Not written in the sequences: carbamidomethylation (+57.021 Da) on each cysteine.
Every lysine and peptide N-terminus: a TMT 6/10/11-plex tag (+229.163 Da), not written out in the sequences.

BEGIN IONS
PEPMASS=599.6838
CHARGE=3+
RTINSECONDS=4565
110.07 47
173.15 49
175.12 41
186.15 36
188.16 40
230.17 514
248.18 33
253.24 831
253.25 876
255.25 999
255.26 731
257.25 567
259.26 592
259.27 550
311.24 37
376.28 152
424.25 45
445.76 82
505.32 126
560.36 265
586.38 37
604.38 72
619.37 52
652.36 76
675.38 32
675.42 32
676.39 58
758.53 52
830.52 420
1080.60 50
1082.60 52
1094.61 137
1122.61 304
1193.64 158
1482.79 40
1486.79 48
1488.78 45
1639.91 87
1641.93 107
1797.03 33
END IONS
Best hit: KGADYEAVEK
ID confidence: 99%
Also possible: nothing close
Calculated mass: 1796.0288 Da
Error: +0.4 ppm
Share of listed intensity explained: 22%
Source protein: Ion transport domain-containing protein (MGAL_10B009015, A0A8B6GIP7)
Residues: 504-513
Organism: Mytilus galloprovincialis
Precursor neutral mass: 1796.030 Da
Explained peaks: 230.17 tag ion, 376.28 y1, 505.32 y2, 586.38 y3-H2O, 604.38 y3, 675.42 y4, 830.52 b4, 1122.61 b6, 1193.64 b7, 1797.03 precursor

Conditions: This one is from Mytilus galloprovincialis. Digestion: trypsin. Instrument: LTQ Orbitrap Elite.